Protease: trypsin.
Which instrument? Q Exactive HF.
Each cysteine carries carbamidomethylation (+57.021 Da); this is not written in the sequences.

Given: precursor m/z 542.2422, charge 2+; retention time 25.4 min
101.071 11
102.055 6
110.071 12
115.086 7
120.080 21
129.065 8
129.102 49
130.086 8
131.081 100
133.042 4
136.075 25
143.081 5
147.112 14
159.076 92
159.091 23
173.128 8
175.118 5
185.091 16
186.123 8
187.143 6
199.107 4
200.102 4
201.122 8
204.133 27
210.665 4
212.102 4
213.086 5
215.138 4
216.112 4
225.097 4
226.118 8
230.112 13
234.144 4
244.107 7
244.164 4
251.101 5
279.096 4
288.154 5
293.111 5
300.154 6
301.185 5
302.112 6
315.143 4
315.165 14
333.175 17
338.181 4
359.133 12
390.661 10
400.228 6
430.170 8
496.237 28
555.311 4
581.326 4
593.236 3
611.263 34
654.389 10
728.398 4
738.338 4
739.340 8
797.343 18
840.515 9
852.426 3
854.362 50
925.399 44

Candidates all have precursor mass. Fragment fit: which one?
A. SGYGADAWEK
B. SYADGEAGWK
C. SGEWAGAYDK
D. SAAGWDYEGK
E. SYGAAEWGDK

D - SAAGWDYEGK. b and y ions matched to peaks: 1 for A, 2 for B, 2 for C, 10 for D and 2 for E.

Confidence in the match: high
Peak annotations:
  101.071 int. AG-28
  102.055 imm(E)
  115.086 int. AA-28
  129.065 int. AG
  129.102 y1-18
  130.086 y1-17
  131.081 a2
  136.075 imm(Y)
  143.081 int. AA
  147.112 y1
  159.076 b2
  159.091 imm(W)
  186.123 y2-18
  200.102 int. AAG
  204.133 y2
  212.102 b3-18
  216.112 int. GW-28
  230.112 b3
  244.107 int. GW
  251.101 int. DY-28
  279.096 int. DY
  293.111 int. YE
  302.112 int. WD
  315.143 int. AGW
  315.165 y3-18
  333.175 y3
  359.133 int. GWD
  390.661 y6-17(2+)
  430.170 int. AGWD
  496.237 y4
  611.263 y5
  797.343 y6
  854.362 y7
  925.399 y8